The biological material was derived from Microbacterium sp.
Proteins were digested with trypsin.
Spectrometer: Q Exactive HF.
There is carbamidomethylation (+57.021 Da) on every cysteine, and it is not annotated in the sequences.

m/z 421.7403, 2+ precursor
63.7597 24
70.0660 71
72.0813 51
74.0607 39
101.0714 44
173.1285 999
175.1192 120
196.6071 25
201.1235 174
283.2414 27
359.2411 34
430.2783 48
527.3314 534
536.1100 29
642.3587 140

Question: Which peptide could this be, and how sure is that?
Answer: TVDPAALR
Match probability: 99%

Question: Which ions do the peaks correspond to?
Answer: 70.0660 -> Imm-P; 72.0813 -> Imm-V; 74.0607 -> a1; 173.1285 -> a2; 175.1192 -> y1; 201.1235 -> b2; 359.2411 -> y3; 430.2783 -> y4; 527.3314 -> y5; 642.3587 -> y6

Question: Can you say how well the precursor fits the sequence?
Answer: Calculated m/z: 421.7402; error: +0.3 ppm.

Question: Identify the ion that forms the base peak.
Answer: The peak at m/z 173.1285 is assigned to a2, which represents the first 2 residues (TV), charge 1+, minus CO.